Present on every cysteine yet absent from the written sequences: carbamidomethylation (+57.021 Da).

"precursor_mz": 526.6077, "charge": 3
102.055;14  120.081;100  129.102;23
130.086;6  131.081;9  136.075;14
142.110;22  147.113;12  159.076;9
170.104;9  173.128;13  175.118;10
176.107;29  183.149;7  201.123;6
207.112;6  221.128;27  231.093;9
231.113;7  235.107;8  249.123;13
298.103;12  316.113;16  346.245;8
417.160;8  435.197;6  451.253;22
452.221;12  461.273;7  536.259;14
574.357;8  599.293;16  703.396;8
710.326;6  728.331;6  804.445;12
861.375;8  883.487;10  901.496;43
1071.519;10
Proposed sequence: FTEADLPTELDAKK
Certainty: 99%
Runners-up: nothing close
PTMs: none
Formula: C70H112N16O25
Error: +1.8 ppm
Precursor neutral mass: 1576.801 Da
Order taken from the database: F1-T2, E3-L6, A12-K13
Annotation: 102.055 -> imm E; 120.081 -> imm F; 129.102 -> y1-H2O+; 130.086 -> y1-NH3+; 147.113 -> y1+; 221.128 -> a2+; 231.113 -> b2-H2O+; 249.123 -> b2+; 298.103 -> int EAD-H2O; 316.113 -> int EAD; 346.245 -> y3+; 417.160 -> int TEAD; 451.253 -> y8++; 461.273 -> y4+; 574.357 -> y5+; 703.396 -> y6+; 804.445 -> y7+; 883.487 -> y8-H2O+; 901.496 -> y8+

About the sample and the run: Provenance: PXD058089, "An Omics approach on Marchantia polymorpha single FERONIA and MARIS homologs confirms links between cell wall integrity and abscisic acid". Sample origin: Marchantia polymorpha. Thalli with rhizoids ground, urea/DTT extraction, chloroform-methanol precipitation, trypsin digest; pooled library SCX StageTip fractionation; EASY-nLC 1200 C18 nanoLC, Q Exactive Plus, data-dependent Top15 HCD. Digestion of the proteins employed trypsin. Acquisition: HCD on Q Exactive Plus.